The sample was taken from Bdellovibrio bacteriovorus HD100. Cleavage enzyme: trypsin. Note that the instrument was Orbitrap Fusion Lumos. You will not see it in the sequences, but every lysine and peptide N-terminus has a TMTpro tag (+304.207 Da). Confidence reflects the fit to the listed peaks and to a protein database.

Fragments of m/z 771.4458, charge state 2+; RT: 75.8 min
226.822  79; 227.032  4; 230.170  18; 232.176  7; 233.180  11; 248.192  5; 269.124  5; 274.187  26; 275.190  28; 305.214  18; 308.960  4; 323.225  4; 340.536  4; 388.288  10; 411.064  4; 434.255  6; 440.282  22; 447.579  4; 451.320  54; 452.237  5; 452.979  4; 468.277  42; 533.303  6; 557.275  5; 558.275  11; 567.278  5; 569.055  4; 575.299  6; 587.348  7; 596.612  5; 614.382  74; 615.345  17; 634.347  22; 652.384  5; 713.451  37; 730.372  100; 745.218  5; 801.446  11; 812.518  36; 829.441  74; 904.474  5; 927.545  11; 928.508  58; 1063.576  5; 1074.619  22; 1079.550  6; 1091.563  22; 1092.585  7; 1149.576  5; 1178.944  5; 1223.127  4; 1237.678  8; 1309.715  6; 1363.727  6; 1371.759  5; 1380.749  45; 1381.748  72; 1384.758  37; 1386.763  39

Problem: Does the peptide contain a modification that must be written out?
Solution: No modification to report.

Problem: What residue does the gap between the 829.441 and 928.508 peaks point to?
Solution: The distance between the peaks is 99.067, which fits the residue mass of valine (V), 99.068.

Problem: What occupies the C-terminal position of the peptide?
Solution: Lysine (K)

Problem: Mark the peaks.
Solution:
451.320 y1
614.382 y2
713.451 y3
812.518 y4
927.545 y5
1074.619 y6
468.277 b1
615.345 b2
730.372 b3
829.441 b4
928.508 b5
1091.563 b6
440.282 a1
587.348 a2
801.446 a4
1063.576 a6
305.214 whole tag

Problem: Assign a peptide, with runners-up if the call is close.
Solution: YFDVVYK
Estimated confidence: 99%

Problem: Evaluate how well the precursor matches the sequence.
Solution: The calculated m/z comes out at 771.4466, for an error of -1.0 ppm.

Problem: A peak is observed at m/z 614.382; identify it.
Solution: The ion at m/z 614.382 is y2, corresponding to the last 2 residues (YK), charge 1+.